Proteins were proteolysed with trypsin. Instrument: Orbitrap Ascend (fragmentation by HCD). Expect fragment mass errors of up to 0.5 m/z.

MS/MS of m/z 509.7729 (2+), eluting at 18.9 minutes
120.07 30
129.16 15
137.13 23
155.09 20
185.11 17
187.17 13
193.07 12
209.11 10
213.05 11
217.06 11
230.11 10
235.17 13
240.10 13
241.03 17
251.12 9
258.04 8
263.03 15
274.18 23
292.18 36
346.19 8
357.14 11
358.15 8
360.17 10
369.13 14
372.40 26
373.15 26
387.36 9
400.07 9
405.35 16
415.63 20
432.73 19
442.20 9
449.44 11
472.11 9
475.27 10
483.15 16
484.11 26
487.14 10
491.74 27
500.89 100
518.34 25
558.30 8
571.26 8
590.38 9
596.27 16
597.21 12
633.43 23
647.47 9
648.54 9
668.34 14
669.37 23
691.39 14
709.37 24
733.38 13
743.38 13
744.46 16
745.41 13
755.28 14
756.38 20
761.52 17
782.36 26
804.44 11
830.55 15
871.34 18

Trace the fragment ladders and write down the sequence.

Precursor (2+) at m/z 509.7729: neutral mass 1017.531 Da.

The y series is read from the C-terminus and starts from water plus a proton (19.018):
y ion 155.09: +136.07 = a gap of unknown composition
y ion 292.18: +137.09 = H
y ion 405.35: +113.17 = L/I
y ion 518.34: +112.99 = L/I
y ion 633.43: +115.09 = D
y ion 761.52: +128.09 = K/Q
Subtracting the last y ion from MH+: 257.02 = possibly A + W, or C(+57.02) + P, or E + K/Q, or R + T (order not shown)

Combined: {257.02}(K/Q)DLLH{136.07}. These steps give only the mass of each gap. Any L could be I.

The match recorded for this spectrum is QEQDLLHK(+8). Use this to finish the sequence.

- QE: calculated 257.101, observed 257.02
- K(+8): calculated 136.109, observed 136.07
Peptide mass: 1017.533 Da (calculated).

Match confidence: near certain, 99%
Peak annotations: y1-H2O (137.13) | y1 (155.09) | a2 (230.11) | b2-H2O (240.10) | b2-NH3 (241.03) | b2 (258.04) | y2-H2O (274.18) | y2 (292.18) | b3-NH3 (369.13) | y3 (405.35) | b4-H2O (483.15) | p-H2O²⁺ (500.89) | y4 (518.34) | b5-H2O (596.27) | y5 (633.43) | b6-H2O (709.37) | y6-H2O (743.38) | y6 (761.52)